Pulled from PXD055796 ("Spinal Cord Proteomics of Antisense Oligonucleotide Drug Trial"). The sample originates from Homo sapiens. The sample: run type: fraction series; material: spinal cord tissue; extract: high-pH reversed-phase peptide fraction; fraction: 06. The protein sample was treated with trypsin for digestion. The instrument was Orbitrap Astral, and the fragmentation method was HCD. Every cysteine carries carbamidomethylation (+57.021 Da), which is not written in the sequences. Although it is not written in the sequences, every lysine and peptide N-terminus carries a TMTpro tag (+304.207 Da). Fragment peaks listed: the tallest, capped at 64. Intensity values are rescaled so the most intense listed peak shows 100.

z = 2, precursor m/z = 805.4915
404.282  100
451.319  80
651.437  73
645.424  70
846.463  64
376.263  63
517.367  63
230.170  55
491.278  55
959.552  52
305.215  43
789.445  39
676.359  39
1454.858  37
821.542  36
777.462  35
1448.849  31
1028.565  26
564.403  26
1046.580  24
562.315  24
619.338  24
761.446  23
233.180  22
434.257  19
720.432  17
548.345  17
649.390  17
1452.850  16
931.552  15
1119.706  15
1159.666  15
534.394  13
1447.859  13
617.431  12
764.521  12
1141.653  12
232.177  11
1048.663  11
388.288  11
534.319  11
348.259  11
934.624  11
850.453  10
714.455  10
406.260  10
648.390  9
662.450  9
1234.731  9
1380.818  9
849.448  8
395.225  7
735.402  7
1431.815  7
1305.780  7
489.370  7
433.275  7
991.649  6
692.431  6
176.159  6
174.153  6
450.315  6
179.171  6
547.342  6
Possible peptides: {"ADAGGLGISIK": 0.99}
Modified residues: only the fixed ones | Elemental formula: C59[13C]14H126N14[15N]4O21 | Error: -0.7 ppm | Backbone bonds with an ion: 10 of 10 | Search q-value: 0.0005 | From protein: Alpha-1-syntrophin (SNTA1, Q13424) | Protein positions: 93-103 | Protein's organism: Homo sapiens | Precursor neutral mass: 1608.968 Da | Residues whose order the peaks leave open: none
Assigned peaks: {"451.319": "y1", "651.437": "y3", "846.463": "b7", "491.278": "b2", "959.552": "b8", "305.215": "tag ion", "789.445": "b6", "676.359": "b5", "821.542": "y5", "1028.565": "b9-H2O", "564.403": "y2", "1046.580": "b9", "562.315": "b3", "619.338": "b4", "761.446": "a6", "931.552": "a8", "1119.706": "y9", "1159.666": "b10", "764.521": "y4", "1141.653": "b10-H2O", "1048.663": "y8", "534.319": "a3", "348.259": "a1", "934.624": "y6", "1234.731": "y10", "991.649": "y7"}